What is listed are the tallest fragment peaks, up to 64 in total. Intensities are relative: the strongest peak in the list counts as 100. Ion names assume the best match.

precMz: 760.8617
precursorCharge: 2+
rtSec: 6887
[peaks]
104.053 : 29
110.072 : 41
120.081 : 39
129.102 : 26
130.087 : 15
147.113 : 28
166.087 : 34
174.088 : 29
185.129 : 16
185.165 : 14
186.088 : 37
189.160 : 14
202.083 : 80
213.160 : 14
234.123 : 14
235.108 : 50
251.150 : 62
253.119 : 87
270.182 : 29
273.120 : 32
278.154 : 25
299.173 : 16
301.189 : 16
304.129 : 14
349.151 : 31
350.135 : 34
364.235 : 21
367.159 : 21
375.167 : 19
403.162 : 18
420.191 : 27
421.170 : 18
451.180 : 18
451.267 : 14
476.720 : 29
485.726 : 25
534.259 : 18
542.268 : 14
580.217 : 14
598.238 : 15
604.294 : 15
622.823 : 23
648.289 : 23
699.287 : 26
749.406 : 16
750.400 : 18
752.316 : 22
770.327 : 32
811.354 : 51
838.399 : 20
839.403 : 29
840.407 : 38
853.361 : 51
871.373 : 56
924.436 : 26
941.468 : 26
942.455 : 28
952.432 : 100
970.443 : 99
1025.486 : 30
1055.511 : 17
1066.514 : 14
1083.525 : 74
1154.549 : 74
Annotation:
| m/z | ion |
|---|---|
| 166.087 | y1 +F |
| 253.119 | y2 +S |
| 367.159 | y3 +N |
| 202.083 | b2 +NS |
| 598.238 | b5 +VC[Carbamidomethyl]H |
| 699.287 | b6 +T |
| 770.327 | b7 +A |
| 871.373 | b8 +T |
| 970.443 | b9 +V |
| 485.726 | b9(2+) |
| 1083.525 | b10 +I |
| 542.268 | b10(2+) |
| 235.108 | y2-H2O |
| 349.151 | y3-H2O |
| 350.135 | y3-NH3 |
| 420.191 | y4-H2O |
| 421.170 | y4-NH3 |
| 534.259 | y5-NH3 |
| 752.316 | b7-H2O |
| 853.361 | b8-H2O |
| 952.432 | b9-H2O |
| 476.720 | b9-H2O(2+) |
| 174.088 | a2 |
| 185.129 | IA internal |
| 185.165 | VI-CO internal |
| 186.088 | AN internal |
| 213.160 | VI internal |
| 273.120 | ANS internal |
| 299.173 | IAN internal |
| 110.072 | imm(H) |
| 120.081 | imm(F) |
Assignment: NSVC[Carbamidomethyl]HTATVIANSF (confidence 99%)
Modifications: carbamidomethylation on C4; Calculated mass: 1519.7089 Da; Mass error: -0.1 ppm; Bond coverage: 10 of 13; Precursor neutral mass: 1519.709 Da

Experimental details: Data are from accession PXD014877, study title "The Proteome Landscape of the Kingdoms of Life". Proteolytic enzyme: trypsin. The instrument in this experiment was Q Exactive; ions were fragmented by HCD.